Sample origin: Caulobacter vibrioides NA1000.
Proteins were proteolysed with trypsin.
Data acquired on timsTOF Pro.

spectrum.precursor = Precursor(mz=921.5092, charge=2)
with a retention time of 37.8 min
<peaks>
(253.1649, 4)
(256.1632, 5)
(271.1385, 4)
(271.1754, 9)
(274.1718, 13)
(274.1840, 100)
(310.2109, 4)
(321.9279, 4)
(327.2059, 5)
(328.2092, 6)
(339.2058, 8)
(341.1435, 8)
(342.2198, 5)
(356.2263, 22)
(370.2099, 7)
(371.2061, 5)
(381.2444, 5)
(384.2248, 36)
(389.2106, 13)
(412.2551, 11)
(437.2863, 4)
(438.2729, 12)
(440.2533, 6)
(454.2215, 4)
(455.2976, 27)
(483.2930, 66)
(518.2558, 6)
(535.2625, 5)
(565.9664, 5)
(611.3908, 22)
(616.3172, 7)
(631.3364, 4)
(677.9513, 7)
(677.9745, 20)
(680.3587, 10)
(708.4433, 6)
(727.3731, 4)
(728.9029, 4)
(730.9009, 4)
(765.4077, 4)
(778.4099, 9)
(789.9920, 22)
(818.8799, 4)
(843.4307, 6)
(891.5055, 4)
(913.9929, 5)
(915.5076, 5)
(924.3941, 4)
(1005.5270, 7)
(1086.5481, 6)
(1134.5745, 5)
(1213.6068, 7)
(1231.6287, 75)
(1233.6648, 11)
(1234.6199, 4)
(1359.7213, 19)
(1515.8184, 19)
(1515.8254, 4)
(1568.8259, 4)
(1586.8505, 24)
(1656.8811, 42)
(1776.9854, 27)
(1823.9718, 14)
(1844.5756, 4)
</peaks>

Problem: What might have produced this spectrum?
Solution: ALAAGVKPENIFIEDVR
Estimated probability: 0.99

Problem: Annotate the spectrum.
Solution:
b3+: 256.1632
y2+: 274.1840
b4+: 327.2059
int PEN: 341.1435
a5+: 356.2263
y3-H2O+: 371.2061
b5+: 384.2248
y3+: 389.2106
a6+: 455.2976
b6+: 483.2930
y4+: 518.2558
b7+: 611.3908
y10++: 616.3172
y5+: 631.3364
y11++: 680.3587
b8+: 708.4433
y6+: 778.4099
y7+: 891.5055
y8+: 1005.5270
y9+: 1134.5745
y10-H2O+: 1213.6068
y10+: 1231.6287
y11+: 1359.7213
y13+: 1515.8184
b15+: 1568.8259
y14+: 1586.8505